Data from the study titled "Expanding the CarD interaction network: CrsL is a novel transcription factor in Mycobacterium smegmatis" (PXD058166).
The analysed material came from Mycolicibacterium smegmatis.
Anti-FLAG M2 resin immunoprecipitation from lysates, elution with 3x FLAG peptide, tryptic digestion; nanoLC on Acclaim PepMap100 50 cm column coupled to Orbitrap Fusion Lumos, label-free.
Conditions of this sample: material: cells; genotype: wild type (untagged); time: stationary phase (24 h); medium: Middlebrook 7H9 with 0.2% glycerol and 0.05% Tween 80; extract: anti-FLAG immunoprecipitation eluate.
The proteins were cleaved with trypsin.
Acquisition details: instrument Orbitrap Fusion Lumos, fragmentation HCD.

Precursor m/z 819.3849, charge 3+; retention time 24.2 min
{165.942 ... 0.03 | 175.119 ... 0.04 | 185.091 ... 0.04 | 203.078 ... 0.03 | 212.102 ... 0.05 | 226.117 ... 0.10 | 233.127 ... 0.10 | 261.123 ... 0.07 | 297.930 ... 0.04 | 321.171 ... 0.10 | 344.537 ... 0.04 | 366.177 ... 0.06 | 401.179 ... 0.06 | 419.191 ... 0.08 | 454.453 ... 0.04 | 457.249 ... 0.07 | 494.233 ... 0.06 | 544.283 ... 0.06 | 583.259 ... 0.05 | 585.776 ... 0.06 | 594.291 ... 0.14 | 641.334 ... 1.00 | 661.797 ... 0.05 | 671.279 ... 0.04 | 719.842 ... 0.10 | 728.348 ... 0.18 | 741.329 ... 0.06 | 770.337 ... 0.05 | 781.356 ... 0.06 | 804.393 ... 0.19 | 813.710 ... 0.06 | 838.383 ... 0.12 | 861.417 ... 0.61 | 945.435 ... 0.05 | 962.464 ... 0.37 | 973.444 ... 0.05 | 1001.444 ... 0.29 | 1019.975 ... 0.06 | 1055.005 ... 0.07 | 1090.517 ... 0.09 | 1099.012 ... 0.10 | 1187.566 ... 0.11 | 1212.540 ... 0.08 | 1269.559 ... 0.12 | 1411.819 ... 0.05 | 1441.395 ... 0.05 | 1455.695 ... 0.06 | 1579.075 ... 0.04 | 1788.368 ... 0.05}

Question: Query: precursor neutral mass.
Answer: 2455.133 Da [(m/z − 1.00728) × 3].

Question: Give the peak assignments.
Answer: [(175.119, "y1"), (457.249, "y4"), (544.283, "y5"), (641.334, "y6"), (321.171, "y6(2+)"), (804.393, "y7"), (861.417, "y8"), (962.464, "y9"), (1090.517, "y10"), (1187.566, "y11"), (594.291, "y11(2+)"), (1455.695, "y14"), (728.348, "y14(2+)"), (1055.005, "y20(2+)"), (261.123, "b2"), (419.191, "b4"), (781.356, "b7"), (838.383, "b8"), (1001.444, "b9"), (1212.540, "b11"), (1269.559, "b12"), (945.435, "y9-17"), (585.776, "y11-17(2+)"), (719.842, "y14-17(2+)"), (401.179, "b4-18"), (233.127, "a2"), (973.444, "a9"), (813.710, "precursor-17(3+)"), (185.091, "PS internal"), (212.102, "PN internal"), (226.117, "PQ internal"), (366.177, "PNGP internal"), (494.233, "PNGPQ internal"), (583.259, "PQHGY internal")]

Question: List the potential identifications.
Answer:
1) YPSAPQHGYPNGPQTGYPSGPQR (confident, 99%)

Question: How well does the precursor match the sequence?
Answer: The m/z should be 819.3841 in theory, so the error is +1.0 ppm.

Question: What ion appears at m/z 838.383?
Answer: Peak m/z 838.383 -> b8: the first 8 residues (YPSAPQHG), charge 1+.

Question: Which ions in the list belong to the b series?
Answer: b2, b4, b7, b8, b9, b11 and b12.

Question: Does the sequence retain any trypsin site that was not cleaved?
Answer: Missed cleavages: none.